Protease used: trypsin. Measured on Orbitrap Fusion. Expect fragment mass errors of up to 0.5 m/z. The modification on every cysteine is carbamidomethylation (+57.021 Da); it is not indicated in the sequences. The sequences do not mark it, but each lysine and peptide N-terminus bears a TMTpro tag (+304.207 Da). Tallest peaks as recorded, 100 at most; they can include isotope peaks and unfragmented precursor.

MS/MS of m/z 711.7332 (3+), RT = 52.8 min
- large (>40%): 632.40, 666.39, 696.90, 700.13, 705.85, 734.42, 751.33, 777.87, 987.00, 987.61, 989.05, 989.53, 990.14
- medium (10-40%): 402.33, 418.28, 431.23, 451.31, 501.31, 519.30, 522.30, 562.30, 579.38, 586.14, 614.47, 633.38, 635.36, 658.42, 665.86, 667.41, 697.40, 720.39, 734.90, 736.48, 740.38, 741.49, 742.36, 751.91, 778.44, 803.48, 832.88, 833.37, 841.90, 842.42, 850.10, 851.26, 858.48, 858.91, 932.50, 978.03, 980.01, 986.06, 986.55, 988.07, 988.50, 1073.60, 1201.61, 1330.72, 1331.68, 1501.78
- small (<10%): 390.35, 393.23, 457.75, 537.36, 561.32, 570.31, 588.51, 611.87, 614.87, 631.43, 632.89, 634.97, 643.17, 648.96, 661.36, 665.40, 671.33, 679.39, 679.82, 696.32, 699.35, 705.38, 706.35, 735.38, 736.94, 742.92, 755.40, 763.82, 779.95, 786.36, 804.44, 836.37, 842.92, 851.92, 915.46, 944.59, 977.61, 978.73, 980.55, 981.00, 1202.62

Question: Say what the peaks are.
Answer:
a1 390.35
y4++ 402.33
b1 418.28
y1 451.31
b2-H2O or y10+++ 501.31
b2 519.30
b7++ 537.36
y2-H2O 561.32
y2-NH3 562.30
y2 579.38
b3-H2O 614.47
b3 632.40
b9++ 665.86
y3 666.39
y3 13C 667.41
prec-H2O+++ 705.85
b10++ 734.42
y10++ 751.33
b11++ 777.87
y4-NH3 786.36
y4 803.48
y4 13C 804.44
b12-H2O++ 832.88
b12++ 842.42
y12++ 858.48
y5-NH3 915.46
y5 932.50
b6 944.59
b7 1073.60
b8 1201.61
b8 13C 1202.62
b9 1330.72
b9 13C 1331.68
y10 1501.78

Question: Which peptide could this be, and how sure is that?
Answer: ITIPSQEQEHSQK
How sure: high, 99%

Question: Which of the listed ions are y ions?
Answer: y1, y2, y3, y4, y5, y10 and y12.

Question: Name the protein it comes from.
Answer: Semenogelin II (A0A5F8AN13), residues 324 to 336 (other genes whose proteins hold it: 1).

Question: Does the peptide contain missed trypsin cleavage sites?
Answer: Count: 0.